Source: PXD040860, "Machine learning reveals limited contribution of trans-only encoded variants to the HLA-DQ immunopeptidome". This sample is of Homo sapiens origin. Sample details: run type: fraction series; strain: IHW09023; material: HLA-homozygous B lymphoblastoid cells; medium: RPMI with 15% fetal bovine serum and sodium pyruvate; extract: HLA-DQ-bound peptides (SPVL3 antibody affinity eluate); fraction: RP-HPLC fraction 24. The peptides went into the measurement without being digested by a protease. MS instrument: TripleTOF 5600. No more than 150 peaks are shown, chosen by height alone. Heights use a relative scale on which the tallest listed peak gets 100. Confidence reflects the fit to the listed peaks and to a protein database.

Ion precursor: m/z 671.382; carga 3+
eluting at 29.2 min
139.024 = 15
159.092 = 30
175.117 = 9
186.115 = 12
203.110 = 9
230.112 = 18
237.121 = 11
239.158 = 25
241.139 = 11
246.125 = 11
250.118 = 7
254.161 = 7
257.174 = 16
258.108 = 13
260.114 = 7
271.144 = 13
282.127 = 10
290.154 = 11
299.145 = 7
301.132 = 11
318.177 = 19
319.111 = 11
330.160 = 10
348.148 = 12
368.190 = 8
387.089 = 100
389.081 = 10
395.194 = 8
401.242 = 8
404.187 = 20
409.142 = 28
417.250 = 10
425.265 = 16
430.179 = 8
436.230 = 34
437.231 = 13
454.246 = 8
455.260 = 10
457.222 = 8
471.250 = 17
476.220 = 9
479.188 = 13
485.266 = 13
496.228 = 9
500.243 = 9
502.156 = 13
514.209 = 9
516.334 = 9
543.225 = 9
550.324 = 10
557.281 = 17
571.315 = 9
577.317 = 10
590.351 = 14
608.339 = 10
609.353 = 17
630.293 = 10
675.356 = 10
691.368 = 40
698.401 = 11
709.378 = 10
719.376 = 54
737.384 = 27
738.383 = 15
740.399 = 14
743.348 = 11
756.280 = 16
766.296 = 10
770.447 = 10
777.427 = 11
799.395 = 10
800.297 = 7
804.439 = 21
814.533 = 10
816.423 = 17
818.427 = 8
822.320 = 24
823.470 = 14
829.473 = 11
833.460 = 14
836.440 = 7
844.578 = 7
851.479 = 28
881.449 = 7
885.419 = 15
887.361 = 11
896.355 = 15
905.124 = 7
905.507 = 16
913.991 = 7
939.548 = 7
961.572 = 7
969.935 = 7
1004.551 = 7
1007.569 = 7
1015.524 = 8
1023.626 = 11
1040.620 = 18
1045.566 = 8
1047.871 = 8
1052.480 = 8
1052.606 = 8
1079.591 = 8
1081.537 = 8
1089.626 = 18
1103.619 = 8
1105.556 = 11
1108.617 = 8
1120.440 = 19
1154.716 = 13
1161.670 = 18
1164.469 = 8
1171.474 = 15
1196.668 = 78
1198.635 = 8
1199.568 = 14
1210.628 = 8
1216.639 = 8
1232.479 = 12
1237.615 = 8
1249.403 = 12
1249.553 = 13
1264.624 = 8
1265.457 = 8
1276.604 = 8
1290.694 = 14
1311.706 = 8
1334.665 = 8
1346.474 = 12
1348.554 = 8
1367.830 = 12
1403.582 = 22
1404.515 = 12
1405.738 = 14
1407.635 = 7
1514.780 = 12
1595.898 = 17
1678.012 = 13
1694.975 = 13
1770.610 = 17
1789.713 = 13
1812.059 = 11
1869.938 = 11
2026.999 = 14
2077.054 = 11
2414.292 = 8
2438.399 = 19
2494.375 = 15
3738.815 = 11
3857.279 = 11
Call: GFLVVQGDPRELRLWAR, good
Molecular formula: C92H146N28O23; Precursor neutral mass: 2011.124 Da; Residues whose order the peaks leave open: G1-L3, Q6-D8, R10-E11, R13-A16
Peak identities: y1 175.117, y6 814.533, y8²⁺ 550.324, y9 1196.668, y13 1595.898, y14 1694.975, b3 318.177, b4 417.250, b5 516.334, b8 816.423, b11 1198.635, b12 1311.706, y9-NH3²⁺ 590.351, y12-NH3²⁺ 740.399, b8-NH3 799.395, W immonium 159.092